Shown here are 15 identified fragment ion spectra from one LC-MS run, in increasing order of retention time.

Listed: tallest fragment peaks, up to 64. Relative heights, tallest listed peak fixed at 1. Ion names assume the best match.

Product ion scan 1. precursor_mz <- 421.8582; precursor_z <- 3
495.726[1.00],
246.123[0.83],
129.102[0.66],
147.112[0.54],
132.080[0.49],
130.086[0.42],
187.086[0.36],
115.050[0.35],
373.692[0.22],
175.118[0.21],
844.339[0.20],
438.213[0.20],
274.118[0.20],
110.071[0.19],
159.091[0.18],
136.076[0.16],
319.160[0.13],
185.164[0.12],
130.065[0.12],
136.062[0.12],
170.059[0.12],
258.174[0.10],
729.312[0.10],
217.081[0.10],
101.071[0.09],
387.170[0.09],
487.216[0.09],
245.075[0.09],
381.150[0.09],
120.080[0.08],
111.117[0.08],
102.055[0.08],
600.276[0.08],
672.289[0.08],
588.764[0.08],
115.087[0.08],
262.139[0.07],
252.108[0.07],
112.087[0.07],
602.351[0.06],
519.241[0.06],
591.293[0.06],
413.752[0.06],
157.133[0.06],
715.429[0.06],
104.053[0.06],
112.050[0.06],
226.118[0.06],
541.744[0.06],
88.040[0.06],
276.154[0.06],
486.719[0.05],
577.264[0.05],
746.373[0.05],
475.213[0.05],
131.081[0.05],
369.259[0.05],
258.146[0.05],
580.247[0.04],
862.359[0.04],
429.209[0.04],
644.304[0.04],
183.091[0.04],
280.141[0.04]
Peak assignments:
147.11 y1
262.14 y2
319.16 y3
519.24 y5
746.37 y7
373.69 y7++
438.21 y8++
495.73 y9++
588.76 y10++
274.12 b2
129.10 y1-H2O
130.09 y1-NH3
429.21 y8-H2O++
486.72 y9-H2O++
487.22 y9-NH3++
580.25 y10-NH3++
246.12 a2
217.08 int. DE-CO
245.08 int. DE
88.04 Imm-D
102.06 Imm-E
112.09 Imm-R-NH3
159.09 Imm-W
Assignment: SWDEARAEGDK, probability 99%
Precursor error: +0.0 ppm
Organism: Caulobacter vibrioides
Stretches of unproven order: A5-R6, A7-E8

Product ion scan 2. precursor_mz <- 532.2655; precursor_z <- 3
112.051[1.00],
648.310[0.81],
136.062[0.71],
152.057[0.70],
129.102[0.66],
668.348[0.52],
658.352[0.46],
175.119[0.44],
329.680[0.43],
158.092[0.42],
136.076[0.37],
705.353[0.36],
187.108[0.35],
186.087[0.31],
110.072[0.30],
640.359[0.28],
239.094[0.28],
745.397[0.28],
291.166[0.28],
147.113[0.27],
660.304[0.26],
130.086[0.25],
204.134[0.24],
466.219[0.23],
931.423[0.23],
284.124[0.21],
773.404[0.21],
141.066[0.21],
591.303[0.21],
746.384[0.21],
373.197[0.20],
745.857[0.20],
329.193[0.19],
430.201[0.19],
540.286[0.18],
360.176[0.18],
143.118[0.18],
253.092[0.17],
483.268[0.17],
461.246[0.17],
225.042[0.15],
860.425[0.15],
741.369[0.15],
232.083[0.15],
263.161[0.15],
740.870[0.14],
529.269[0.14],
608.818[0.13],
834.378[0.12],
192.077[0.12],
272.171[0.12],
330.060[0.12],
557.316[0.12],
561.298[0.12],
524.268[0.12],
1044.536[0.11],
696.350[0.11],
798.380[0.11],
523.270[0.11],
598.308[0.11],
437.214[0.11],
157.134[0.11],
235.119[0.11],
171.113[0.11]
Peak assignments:
147.11 y1
561.30 y4
658.35 y5
329.68 y5++
745.40 y6
373.20 y6++
1044.54 y9
591.30 y10++
705.35 y12++
740.87 y13++
186.09 b2
129.10 y1-H2O
130.09 y1-NH3
696.35 y12-H2O++
158.09 a2
437.21 int. AIDH
110.07 Imm-H
741.37 y13++ isotope
Assignment: NAIDHGLESPEERK, probability 99%
Precursor error: -0.0 ppm
Organism: Caulobacter vibrioides
Stretches of unproven order: I3-D4, G6-E8, E11-R13

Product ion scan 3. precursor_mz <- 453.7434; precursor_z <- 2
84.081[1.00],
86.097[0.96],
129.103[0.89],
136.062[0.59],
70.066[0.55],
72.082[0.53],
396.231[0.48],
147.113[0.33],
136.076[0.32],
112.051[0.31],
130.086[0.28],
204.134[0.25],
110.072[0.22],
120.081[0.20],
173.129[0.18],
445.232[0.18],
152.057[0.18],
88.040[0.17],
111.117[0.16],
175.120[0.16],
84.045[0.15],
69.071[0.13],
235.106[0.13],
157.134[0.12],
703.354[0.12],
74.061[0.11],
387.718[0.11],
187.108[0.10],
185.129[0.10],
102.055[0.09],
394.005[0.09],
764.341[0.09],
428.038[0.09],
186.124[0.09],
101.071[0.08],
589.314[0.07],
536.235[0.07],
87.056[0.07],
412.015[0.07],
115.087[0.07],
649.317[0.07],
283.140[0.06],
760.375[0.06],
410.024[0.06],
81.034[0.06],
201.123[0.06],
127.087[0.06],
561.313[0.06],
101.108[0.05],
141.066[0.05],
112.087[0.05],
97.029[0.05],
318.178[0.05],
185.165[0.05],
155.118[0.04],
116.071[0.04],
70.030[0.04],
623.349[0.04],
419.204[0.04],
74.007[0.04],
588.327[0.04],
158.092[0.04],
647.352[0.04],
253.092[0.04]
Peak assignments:
147.11 y1
204.13 y2
318.18 y3
396.23 y7++
419.20 b3
589.31 b5
703.35 b6
760.38 b7
129.10 y1-H2O
130.09 y1-NH3
186.12 y2-H2O
187.11 y2-NH3
387.72 y7-NH3++
88.04 a1
235.11 a2
561.31 a5
445.23 parent-NH3++
84.08 Imm-K-NH3
86.10 Imm-L/I
87.06 Imm-N
101.11 Imm-K
112.09 Imm-R-NH3
120.08 Imm-F
Assignment: DFRGLNGK, probability 99%
Precursor error: +0.4 ppm
Organism: Caulobacter vibrioides
Stretches of unproven order: F2-R3, G4-L5

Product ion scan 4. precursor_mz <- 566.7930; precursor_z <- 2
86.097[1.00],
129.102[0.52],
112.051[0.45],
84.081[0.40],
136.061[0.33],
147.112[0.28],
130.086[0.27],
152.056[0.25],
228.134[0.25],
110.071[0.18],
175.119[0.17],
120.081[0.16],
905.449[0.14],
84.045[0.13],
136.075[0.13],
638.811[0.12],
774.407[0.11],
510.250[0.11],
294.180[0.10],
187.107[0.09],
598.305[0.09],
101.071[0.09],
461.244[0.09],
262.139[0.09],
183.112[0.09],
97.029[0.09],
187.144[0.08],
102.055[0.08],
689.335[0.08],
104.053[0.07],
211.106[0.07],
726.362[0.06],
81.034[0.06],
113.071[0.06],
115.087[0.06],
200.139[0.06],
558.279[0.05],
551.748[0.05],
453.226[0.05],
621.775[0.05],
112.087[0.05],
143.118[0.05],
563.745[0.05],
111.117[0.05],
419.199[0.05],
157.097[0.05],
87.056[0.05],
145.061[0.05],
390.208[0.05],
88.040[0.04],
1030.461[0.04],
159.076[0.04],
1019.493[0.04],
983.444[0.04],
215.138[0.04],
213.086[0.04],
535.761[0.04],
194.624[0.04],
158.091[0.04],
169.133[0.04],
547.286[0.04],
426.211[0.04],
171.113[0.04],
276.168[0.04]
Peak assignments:
147.11 y1
262.14 y2
547.29 y4
774.41 y6
905.45 y7
453.23 y7++
1019.49 y8
510.25 y8++
228.13 b2
129.10 y1-H2O
130.09 y1-NH3
211.11 b2-NH3
200.14 a2
558.28 parent-NH3++
84.05 Imm-E-H2O
84.08 Imm-K-NH3
86.10 Imm-L/I
87.06 Imm-N
88.04 Imm-D
102.06 Imm-E
104.05 Imm-M
112.09 Imm-R-NH3
Assignment: LNMNLREDK, probability 99%
Precursor error: +0.7 ppm
Organism: Caulobacter vibrioides
Stretches of unproven order: N4-L5, R6-E7

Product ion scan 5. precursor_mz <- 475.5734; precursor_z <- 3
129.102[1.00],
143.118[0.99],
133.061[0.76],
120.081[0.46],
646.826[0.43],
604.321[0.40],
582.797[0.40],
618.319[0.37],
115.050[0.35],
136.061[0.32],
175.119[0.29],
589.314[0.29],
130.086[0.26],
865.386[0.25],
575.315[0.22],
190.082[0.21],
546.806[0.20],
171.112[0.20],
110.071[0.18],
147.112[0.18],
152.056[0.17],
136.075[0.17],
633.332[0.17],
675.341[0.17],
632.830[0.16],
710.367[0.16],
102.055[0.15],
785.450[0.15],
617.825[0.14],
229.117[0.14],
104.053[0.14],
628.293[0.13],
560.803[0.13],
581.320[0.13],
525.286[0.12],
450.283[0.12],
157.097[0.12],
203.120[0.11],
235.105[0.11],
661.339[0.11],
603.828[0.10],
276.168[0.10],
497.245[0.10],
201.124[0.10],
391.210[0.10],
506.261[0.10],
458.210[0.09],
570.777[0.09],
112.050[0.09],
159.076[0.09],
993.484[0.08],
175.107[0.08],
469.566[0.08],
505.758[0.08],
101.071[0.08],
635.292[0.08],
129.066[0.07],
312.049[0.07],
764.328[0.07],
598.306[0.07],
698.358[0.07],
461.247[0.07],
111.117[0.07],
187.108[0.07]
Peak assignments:
133.06 y2
190.08 y3
458.21 b3
505.76 b8++
582.80 b10++
618.32 b11++
646.83 b12++
675.34 b13++
115.05 y2-H2O
993.48 b8-NH3
497.25 b8-NH3++
469.57 parent-H2O+++
102.06 Imm-E
506.26 b8++ isotope
Assignment: DWRPVAREPGAGGG, probability 90%
Precursor error: +1.9 ppm
Organism: Caulobacter vibrioides
Stretches of unproven order: D1-R3, P4-E8, P9-G10

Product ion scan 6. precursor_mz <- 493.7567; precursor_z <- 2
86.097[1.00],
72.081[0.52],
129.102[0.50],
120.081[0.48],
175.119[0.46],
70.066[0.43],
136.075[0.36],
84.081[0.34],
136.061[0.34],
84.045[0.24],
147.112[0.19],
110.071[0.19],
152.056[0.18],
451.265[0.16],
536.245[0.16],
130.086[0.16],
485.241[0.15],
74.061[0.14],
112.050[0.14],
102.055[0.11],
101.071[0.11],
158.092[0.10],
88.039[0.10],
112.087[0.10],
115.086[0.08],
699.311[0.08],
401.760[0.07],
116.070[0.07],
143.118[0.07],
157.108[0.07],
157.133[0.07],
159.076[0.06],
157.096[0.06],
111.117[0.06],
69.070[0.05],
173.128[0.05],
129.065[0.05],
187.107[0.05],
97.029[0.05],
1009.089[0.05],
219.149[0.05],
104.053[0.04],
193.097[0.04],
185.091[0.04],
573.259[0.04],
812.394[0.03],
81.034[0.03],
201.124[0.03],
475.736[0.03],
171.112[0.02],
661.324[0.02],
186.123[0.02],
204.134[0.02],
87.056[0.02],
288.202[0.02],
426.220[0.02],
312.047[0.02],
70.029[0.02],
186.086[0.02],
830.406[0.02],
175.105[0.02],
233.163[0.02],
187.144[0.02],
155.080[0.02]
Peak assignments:
175.12 y1
288.20 y2
451.27 y3
830.41 y6
536.25 b4
699.31 b5
812.39 b6
157.11 y1-H2O
158.09 y1-NH3
485.24 parent-NH3++
74.06 Imm-T
86.10 Imm-L/I
88.04 Imm-D
112.09 Imm-R-NH3
136.08 Imm-Y
Assignment: RYTDYLR, probability 90%
Precursor error: +0.7 ppm
Organism: Caulobacter vibrioides
Stretches of unproven order: Y2-D4

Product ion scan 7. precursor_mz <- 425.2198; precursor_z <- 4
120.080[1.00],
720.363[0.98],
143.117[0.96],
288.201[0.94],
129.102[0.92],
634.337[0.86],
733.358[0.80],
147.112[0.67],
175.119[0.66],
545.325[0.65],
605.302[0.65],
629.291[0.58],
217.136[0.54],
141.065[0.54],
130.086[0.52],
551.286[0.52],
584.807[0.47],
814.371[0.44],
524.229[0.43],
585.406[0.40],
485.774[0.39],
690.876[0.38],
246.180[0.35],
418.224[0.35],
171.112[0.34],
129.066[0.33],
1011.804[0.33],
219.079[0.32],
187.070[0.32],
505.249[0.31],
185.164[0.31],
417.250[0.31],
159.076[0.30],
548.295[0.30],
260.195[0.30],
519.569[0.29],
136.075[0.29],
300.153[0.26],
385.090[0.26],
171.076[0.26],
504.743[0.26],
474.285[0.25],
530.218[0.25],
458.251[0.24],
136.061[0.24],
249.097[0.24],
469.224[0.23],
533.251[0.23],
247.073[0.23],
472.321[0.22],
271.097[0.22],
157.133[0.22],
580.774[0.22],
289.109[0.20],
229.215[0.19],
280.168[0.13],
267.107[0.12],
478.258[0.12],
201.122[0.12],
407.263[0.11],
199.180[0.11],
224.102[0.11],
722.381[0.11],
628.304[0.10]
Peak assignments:
147.11 y1
260.20 y2
584.81 y11++
634.34 y12++
690.88 y13++
187.07 b2
129.10 y1-H2O
130.09 y1-NH3
159.08 a2
Assignment: ADMIVVDRDGHSAALK, probability 90%
Precursor error: -3.9 ppm
Organism: Caulobacter vibrioides
Stretches of unproven order: A1-D2, V6-A14

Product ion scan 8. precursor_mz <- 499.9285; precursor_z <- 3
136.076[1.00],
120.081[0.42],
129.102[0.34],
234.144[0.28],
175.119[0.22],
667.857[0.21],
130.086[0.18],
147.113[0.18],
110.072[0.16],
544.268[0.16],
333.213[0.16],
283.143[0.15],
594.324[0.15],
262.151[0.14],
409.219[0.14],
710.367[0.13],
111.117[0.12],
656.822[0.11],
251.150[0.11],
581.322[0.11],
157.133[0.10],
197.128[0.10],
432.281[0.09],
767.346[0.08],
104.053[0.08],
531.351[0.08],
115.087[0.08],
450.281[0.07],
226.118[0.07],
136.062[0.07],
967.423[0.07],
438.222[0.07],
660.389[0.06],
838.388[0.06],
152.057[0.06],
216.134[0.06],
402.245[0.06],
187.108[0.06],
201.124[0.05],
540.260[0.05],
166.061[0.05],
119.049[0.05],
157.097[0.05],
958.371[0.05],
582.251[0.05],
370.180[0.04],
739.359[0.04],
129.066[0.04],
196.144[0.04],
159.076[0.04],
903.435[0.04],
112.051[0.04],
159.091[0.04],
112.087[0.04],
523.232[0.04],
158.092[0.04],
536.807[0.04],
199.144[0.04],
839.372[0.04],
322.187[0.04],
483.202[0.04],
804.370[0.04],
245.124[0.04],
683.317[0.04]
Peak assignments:
147.11 y1
234.14 y2
333.21 y3
432.28 y4
531.35 y5
660.39 y6
536.81 y11++
594.32 y12++
667.86 y13++
767.35 b7
838.39 b8
967.42 b9
129.10 y1-H2O
130.09 y1-NH3
216.13 y2-H2O
322.19 y6-NH3++
283.14 a2
129.07 int. GA
187.11 int. VS
199.14 int. VV
112.09 Imm-R-NH3
120.08 Imm-F
136.08 Imm-Y
Assignment: YFDRGGAAEVVVSK, probability 99%
Precursor error: +0.9 ppm
Organism: Caulobacter vibrioides
Stretches of unproven order: R4-A7

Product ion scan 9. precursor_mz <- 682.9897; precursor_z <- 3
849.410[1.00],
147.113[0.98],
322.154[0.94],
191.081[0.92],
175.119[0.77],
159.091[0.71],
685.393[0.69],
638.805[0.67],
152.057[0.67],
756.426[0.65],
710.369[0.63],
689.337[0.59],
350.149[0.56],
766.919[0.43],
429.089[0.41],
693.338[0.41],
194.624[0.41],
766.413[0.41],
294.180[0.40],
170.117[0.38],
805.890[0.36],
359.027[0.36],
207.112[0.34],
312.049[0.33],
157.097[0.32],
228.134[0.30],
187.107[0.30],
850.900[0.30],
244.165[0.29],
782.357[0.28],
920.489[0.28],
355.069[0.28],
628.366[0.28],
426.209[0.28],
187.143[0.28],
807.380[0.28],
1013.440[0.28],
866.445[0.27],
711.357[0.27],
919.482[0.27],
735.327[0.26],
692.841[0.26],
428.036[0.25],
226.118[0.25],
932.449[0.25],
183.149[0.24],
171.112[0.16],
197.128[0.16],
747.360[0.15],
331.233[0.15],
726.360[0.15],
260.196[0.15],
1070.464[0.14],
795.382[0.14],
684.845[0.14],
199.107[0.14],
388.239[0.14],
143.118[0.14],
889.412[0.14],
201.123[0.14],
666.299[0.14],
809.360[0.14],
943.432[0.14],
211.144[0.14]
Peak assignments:
147.11 y1
260.20 y2
331.23 y3
628.37 y6
685.39 y7
756.43 y8
919.48 y9
692.84 y13++
805.89 y15++
849.41 y16++
350.15 b2
322.15 a2
226.12 int. AGP
159.09 Imm-W
693.34 y13++ isotope
920.49 y9 isotope
Assignment: YWSPEHQEAYAGPAEALK, probability 99%
Precursor error: -0.5 ppm
Organism: Caulobacter vibrioides
Stretches of unproven order: Y1-W2, P4-E5, H6-A9, P13-E15

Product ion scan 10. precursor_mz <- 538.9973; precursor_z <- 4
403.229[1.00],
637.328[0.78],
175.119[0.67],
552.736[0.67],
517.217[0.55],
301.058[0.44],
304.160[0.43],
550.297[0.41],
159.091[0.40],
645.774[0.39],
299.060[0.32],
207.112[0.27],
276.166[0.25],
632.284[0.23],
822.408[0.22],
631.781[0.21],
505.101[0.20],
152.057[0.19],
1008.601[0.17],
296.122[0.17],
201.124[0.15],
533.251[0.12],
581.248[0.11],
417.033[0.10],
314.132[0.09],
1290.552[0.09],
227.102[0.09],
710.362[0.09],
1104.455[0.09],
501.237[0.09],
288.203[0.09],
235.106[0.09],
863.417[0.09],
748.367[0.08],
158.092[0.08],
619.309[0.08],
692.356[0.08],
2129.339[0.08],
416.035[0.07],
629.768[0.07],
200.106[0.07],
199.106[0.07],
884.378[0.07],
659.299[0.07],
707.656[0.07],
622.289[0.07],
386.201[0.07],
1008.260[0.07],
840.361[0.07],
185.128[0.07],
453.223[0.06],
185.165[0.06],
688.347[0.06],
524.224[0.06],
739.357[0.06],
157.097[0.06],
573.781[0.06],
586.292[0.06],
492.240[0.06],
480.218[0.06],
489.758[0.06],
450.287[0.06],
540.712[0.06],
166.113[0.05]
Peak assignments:
175.12 y1
304.16 y2
403.23 y3
550.30 y4
637.33 y5
863.42 y7
480.22 b5
517.22 b10++
1104.46 b11
552.74 b11++
1290.55 b12
645.77 b12++
158.09 y1-NH3
386.20 y3-NH3
619.31 y5-H2O
748.37 y6-H2O
199.11 int. PE-CO
207.11 int. SF-CO
227.10 int. PE
235.11 int. SF
296.12 int. PES-H2O
314.13 int. PES
524.22 int. EHAW
159.09 Imm-W
Assignment: GGDIHSEAEHAWPESFVER, probability 99%
Precursor error: -0.4 ppm
Organism: Caulobacter vibrioides
Stretches of unproven order: G1-H5, S6-H10, P13-E14

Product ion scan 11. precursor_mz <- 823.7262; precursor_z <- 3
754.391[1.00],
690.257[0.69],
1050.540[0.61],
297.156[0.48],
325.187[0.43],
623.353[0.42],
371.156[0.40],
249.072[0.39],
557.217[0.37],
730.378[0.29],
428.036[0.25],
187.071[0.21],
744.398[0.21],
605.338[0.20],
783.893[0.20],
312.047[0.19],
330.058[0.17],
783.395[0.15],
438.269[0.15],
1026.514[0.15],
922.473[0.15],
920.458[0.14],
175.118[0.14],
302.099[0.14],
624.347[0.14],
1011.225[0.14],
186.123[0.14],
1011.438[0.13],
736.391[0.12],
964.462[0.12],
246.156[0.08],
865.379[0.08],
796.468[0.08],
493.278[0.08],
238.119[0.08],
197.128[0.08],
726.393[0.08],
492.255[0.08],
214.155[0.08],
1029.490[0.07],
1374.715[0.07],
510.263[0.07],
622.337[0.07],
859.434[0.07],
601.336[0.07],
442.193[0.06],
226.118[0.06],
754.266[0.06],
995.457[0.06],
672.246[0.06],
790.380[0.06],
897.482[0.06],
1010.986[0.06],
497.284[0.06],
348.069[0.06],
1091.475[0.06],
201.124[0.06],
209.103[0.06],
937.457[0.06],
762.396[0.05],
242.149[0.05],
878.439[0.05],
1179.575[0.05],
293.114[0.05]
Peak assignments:
249.07 y2
690.26 y7
209.10 b2
510.26 b5
623.35 b6
754.39 b7
922.47 b9
1050.54 b10
1374.72 b13
744.40 b14++
302.10 y3-H2O
672.25 y7-H2O
492.26 b5-H2O
605.34 b6-H2O
736.39 b7-H2O
726.39 a7
187.07 int. AD
197.13 int. PV
201.12 int. IS
214.16 int. QL-CO
226.12 int. QP
242.15 int. QL
293.11 int. YE
297.16 int. PAQ
325.19 int. QPV
371.16 int. PSAD
438.27 int. PVQL
442.19 int. PSADA
493.28 int. PAQPV
557.22 int. PSADAD
601.34 int. PVQLY
730.38 int. PVQLYE
Assignment: HAISTIMPAQPVQLYEPSADADD, probability 90%
Precursor error: +1.5 ppm
Organism: Caulobacter vibrioides
Stretches of unproven order: H1-A2, I3-T5, P8-A9, P11-Q13, Y15-E16, P17-A21

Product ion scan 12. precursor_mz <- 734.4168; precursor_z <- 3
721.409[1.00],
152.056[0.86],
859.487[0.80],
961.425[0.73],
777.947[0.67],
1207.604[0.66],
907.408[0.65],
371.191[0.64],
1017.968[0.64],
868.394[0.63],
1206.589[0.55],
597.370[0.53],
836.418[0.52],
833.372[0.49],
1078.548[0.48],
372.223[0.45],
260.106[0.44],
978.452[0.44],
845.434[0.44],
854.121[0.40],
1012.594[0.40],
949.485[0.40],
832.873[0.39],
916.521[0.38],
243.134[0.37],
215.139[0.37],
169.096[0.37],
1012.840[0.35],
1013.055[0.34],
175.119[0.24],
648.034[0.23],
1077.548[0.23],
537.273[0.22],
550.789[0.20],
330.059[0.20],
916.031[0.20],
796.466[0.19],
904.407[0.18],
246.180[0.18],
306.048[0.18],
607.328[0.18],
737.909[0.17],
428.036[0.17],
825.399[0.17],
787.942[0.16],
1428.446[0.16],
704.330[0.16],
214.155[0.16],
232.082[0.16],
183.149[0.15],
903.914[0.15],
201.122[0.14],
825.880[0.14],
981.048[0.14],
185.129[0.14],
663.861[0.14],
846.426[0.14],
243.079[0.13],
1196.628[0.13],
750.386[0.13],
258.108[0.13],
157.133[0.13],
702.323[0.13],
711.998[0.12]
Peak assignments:
246.18 y2
372.22 y7++
721.41 y14++
777.95 y15++
859.49 y16++
916.03 y17++
243.13 b2
371.19 b3
215.14 a2
Assignment: LEQLYLGLADQTLRGGQVVK, probability 90%
Precursor error: +3.2 ppm
Organism: Caulobacter vibrioides
Stretches of unproven order: L1-E2, G7-L13, R14-V18, V19-K20

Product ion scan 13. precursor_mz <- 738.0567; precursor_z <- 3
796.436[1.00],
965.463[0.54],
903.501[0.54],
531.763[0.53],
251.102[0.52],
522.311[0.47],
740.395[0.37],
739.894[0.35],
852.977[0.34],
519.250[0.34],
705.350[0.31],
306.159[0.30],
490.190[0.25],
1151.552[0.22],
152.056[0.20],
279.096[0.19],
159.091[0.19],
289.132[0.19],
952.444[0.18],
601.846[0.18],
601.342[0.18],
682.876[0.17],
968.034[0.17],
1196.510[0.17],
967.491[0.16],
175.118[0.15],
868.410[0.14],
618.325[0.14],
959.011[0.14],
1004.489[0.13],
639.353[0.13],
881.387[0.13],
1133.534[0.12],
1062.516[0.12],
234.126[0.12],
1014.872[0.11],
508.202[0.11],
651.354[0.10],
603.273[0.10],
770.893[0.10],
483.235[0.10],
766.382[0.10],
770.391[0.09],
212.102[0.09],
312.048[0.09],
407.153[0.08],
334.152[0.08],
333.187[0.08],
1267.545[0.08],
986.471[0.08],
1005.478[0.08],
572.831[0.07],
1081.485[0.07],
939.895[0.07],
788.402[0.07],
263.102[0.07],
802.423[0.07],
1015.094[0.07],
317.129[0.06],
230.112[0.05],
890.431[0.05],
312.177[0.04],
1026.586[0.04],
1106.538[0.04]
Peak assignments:
175.12 y1
522.31 y10++
572.83 y11++
601.34 y12++
682.88 y13++
739.89 y14++
796.44 y15++
852.98 y16++
903.50 y17++
279.10 b2
407.15 b3
508.20 b4
1026.59 y10-NH3
959.01 y18-NH3++
490.19 b4-H2O
603.27 b5-H2O
251.10 a2
212.10 int. QT-H2O
230.11 int. QT
601.85 y12++ isotope
740.40 y14++ isotope
Assignment: DYQTILNYGTPGRGAFLGLR, probability 99%
Precursor error: +2.1 ppm
Organism: Caulobacter vibrioides
Stretches of unproven order: D1-Y2, P11-L19
Likely co-fragmented peptide: WFFDYDAADEADDEPLHR, charge 3, m/z 737.98; its peaks: y2 312.18, b2 334.15, y5 651.35, y6 766.38, y8 952.44, y9 1081.49, y10 1196.51, y11 1267.55

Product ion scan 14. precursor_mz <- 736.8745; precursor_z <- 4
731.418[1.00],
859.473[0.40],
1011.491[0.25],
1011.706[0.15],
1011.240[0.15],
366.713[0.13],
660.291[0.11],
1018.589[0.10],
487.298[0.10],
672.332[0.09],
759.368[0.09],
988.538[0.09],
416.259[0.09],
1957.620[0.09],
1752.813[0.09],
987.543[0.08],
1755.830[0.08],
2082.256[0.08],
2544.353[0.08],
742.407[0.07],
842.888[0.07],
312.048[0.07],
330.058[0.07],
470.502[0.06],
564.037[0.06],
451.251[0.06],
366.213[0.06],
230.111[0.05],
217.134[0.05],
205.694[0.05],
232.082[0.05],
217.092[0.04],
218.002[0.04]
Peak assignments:
416.26 y4
487.30 y5
731.42 y7
366.21 y7++
859.47 y9
987.54 y10
660.29 b7
759.37 b8
230.11 int. TQ
988.54 y10 isotope
Assignment: VGGM(ox)EVAVNGATQLINQMQQGAPFAAVAR, probability 90%
Precursor error: -0.2 ppm
Organism: Caulobacter vibrioides
Stretches of unproven order: V1-A7, N9-Q19, G21-A22, P23-F24, A26-R29

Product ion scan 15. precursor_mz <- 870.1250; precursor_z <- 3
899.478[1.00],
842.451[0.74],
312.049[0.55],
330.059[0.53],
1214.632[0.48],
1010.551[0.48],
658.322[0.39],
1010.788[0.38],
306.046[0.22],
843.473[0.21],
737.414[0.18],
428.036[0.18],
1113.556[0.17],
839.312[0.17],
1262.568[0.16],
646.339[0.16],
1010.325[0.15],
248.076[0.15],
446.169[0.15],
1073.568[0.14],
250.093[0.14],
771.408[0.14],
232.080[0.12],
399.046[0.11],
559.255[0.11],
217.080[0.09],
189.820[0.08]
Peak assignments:
646.34 y6
842.45 y8
899.48 y9
1113.56 y11
1214.63 y12
446.17 b5
559.26 b6
658.32 b7
771.41 b8
1073.57 y22-NH3++
217.08 int. TD
Assignment: GAMDALVLGDPALAVTDVGPVIDAEAK, probability 90%
Precursor error: +2.5 ppm
Organism: Caulobacter vibrioides
Stretches of unproven order: G1-A5, G9-V15, D17-V18, P20-V21, I22-K27

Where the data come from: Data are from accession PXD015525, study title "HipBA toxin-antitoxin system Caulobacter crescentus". The material is from Caulobacter vibrioides NA1000. Conditions of this sample: strain: NA1000; material: cells; genotype: wild type; time: exponential phase; medium: PYE; extract: SCX fraction, IMAC phosphopeptide enrichment. Cleavage enzyme: trypsin. For these measurements the instrument was Q Exactive and fragmentation was done by HCD.